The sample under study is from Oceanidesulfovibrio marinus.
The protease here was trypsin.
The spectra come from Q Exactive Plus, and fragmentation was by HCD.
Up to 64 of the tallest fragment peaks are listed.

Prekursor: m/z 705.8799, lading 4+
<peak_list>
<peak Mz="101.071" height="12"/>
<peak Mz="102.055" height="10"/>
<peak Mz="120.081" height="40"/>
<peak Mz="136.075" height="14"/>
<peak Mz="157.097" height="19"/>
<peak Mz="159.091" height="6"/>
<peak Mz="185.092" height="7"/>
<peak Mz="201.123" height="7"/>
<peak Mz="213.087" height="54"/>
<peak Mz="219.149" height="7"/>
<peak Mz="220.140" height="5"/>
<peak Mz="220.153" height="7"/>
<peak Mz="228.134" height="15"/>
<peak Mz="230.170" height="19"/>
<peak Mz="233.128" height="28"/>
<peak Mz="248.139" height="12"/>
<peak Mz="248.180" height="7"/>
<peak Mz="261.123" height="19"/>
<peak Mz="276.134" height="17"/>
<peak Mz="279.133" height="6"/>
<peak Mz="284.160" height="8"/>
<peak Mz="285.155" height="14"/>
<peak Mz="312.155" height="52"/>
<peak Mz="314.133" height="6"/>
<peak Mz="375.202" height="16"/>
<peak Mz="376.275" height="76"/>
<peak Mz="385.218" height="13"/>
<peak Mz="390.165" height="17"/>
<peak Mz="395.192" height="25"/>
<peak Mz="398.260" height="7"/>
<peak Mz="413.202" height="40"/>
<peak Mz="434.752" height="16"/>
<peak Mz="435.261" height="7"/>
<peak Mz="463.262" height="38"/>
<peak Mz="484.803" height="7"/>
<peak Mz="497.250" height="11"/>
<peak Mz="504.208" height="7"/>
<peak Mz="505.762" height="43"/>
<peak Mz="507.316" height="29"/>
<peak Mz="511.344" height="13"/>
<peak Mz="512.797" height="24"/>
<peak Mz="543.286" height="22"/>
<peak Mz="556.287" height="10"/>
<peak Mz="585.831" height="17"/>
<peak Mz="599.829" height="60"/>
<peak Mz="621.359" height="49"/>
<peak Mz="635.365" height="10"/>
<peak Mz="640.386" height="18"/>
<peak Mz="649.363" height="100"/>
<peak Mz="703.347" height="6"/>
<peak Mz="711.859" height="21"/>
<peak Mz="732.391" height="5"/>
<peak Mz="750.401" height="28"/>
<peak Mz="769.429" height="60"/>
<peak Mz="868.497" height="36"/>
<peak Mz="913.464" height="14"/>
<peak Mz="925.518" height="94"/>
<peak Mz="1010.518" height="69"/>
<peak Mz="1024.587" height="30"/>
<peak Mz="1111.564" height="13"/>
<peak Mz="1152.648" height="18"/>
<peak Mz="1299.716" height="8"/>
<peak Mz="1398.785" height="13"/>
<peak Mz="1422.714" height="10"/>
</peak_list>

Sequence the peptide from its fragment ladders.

For the precursor at m/z 705.8799 in charge state 4+, the neutral mass is 2819.490 Da.

With water plus a proton (19.018) as the starting point, the y ladder from the C-terminus reads:
y1 376.275: +357.257 = K(+229.16)
y2 507.316: +131.041 = M
y3 621.359: +114.043 = N
y4 750.401: +129.042 = E
y5 913.464: +163.063 = Y
y6 1010.518: +97.054 = P
y7 1111.564: +101.046 = T
y ion 1422.714: +311.150 = residues not identified by this step
From the last y ion to the intact peptide (MH+): 1397.78 = residues not identified by this step

b series, N-terminal residue first, counted from a proton (1.007):
b2 398.260: +397.253 = tentatively A + P, after taking off the terminal +229.16, order unknown
b3 511.344: +113.084 = L/I
b4 640.386: +129.042 = E
b5 769.429: +129.043 = E
b6 868.497: +99.068 = V
b7 925.518: +57.021 = G
b8 1024.587: +99.069 = V
b9 1152.648: +128.061 = Q
b10 1299.716: +147.068 = F
b11 1398.785: +99.069 = V

These singly charged ions give only part of the sequence: (397.253 Da)LEEVGVQFV(311.150 Da)TPYENMK[+229.1629]. Any L could be I.

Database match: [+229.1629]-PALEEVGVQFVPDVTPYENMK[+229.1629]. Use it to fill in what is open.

Gap 397.253 -> [+229.1629]-PA (397.253)
Gap 311.150 -> PDV (311.148)
Whole peptide: calculated 2819.482 Da, measured 2819.490.

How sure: 99%
Fragment annotation:
mz,ion
101.071,immonium Q
102.055,immonium E
120.081,immonium F
136.075,immonium Y
157.097,internal-VG
185.092,internal-PD-CO
201.123,internal-VT
213.087,internal-PD
228.134,internal-VQ
230.170,intact tag
233.128,internal-PY-CO
248.139,internal-QF-CO
261.123,internal-PY
276.134,internal-QF
285.155,internal-GVQ
312.155,internal-VPD
375.202,internal-VQF
376.275,y1
390.165,internal-PYE
398.260,b2
413.202,internal-PDVT
497.250,y6-NH3²⁺
504.208,internal-PYEN
505.762,y6²⁺
507.316,y2
511.344,b3
556.287,y7²⁺
621.359,y3
640.386,b4
703.347,y10-NH3²⁺
711.859,y10²⁺
732.391,y4-H2O
750.401,y4
769.429,b5
868.497,b6
913.464,y5
925.518,b7
1010.518,y6
1024.587,b8
1111.564,y7
1152.648,b9
1299.716,b10
1398.785,b11
1422.714,y10